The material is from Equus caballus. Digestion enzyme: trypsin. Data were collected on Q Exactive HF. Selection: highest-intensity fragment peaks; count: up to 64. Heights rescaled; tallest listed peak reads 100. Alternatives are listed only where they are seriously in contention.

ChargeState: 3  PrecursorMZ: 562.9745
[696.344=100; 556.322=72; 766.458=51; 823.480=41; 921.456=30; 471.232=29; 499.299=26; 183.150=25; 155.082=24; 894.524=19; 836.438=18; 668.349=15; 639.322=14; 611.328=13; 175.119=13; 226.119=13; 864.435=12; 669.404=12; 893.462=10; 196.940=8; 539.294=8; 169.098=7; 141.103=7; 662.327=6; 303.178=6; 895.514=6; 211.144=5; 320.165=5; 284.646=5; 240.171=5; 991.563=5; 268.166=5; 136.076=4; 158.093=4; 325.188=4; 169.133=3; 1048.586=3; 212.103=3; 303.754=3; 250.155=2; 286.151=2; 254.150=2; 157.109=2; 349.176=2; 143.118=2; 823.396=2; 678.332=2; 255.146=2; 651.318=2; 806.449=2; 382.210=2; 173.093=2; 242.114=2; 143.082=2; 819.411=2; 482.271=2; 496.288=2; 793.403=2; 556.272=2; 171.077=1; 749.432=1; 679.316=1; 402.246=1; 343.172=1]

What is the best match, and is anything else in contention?
RGEAGPAGPAGPIGPVGAR
Estimated confidence: confident, 99%

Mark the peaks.
ion	m/z
int(PA-CO)	141.103
int(GP)	155.082
y1-H2O	157.109
y1-NH3	158.093
int(PA)	169.098
y1	175.119
int(PI-CO)	183.150
int(PI)	211.144
int(AGP)	226.119
y5²⁺	250.155
int(GPV)	254.150
int(GPI)	268.166
b6²⁺	284.646
y3-NH3	286.151
y3	303.178
b7²⁺	320.165
int(GPIG)	325.188
b3	343.172
y4	402.246
b5	471.232
y5-NH3	482.271
y11²⁺	496.288
y5	499.299
y6-NH3	539.294
y6	556.322
a7	611.328
b7	639.322
a8	668.349
y7	669.404
b8-H2O	678.332
b8-NH3	679.316
b8	696.344
y8-NH3	749.432
y8	766.458
b9	793.403
y9-NH3	806.449
y9	823.480
a10	836.438
b10	864.435
a11	893.462
y10	894.524
b11	921.456
y11	991.563
y12	1048.586

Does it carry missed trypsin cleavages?
1 missed, following R1.